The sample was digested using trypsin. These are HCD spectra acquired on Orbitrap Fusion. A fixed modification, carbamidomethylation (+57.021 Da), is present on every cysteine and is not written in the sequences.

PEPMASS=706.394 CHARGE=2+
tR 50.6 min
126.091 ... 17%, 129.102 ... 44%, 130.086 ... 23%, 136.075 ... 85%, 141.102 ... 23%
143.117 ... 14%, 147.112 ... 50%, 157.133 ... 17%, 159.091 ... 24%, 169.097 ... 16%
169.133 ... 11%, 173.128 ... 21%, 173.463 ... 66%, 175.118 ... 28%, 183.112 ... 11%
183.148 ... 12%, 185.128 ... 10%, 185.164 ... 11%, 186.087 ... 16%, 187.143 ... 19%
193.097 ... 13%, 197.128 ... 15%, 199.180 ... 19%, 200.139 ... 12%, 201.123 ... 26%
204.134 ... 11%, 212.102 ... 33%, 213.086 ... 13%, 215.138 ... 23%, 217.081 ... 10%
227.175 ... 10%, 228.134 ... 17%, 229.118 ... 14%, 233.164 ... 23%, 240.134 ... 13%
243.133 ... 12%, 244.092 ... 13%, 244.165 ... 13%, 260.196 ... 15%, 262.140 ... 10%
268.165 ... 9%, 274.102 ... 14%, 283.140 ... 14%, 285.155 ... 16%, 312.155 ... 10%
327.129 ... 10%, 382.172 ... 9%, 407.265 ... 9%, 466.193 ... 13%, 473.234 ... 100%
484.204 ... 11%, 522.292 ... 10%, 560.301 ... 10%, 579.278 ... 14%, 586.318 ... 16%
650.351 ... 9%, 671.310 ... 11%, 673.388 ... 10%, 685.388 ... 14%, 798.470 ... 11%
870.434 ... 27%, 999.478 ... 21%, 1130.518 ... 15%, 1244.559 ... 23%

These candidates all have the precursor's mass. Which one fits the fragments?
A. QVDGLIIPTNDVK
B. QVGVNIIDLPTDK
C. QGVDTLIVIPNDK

Option C: QGVDTLIVIPNDK. In terms of matched b and y ions, the counts are 2 for A, 4 for B and 8 for C.

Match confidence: 0.99
Explained peaks:
y1-H2O: 129.102
y1-NH3: 130.086
y1: 147.112
b2: 186.087
y2: 262.140
b3: 285.155
internal-PND: 327.129
b4-H2O: 382.172
y4: 473.234
b5-NH3: 484.204
y5: 586.318
y6: 685.388
y7: 798.470